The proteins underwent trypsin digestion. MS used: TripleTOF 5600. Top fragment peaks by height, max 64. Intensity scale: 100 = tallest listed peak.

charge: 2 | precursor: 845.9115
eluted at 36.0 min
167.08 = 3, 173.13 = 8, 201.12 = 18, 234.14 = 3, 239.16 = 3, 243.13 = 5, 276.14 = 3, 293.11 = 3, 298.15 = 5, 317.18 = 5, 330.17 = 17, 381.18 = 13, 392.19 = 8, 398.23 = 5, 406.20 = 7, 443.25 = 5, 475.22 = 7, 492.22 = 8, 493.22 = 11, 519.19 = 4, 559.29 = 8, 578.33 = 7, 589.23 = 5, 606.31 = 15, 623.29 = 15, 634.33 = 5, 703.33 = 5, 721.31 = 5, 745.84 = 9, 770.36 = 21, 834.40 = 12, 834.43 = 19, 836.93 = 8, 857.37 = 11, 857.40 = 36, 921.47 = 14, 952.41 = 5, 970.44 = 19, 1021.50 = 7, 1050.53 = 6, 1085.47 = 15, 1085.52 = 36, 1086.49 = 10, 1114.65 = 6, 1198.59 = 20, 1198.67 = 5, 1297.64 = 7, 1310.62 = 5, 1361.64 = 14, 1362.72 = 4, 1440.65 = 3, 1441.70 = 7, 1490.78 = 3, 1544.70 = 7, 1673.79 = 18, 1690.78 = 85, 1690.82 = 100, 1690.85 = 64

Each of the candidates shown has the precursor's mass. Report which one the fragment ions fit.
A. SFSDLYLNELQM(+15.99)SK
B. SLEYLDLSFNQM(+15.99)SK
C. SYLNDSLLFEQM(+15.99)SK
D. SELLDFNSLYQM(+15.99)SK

Which one? B, SLEYLDLSFNQM(+15.99)SK. Tally of matched b and y ions: 4 for A, 17 for B, 4 for C and 7 for D.

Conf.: 0.99
Interpreted peaks:
857.40,y7
770.36,y6
1198.59,y10
834.43,b7
201.12,b2
330.17,b3
1085.47,y9
606.31,b5
623.29,y5
1361.64,y11
921.47,b8
381.18,y3
493.22,b4
745.84,y12 2+
173.13,a2
559.29,y5-CH4SO
492.22,y4-NH3
406.20,LEY internal
475.22,b4-H2O
1021.50,y9-CH4SO
1297.64,y11-CH4SO
1544.70,b13
1050.53,b9-H2O
1310.62,b11
317.18,y3-CH4SO
703.33,b6-H2O
1440.65,b12-NH3
234.14,y2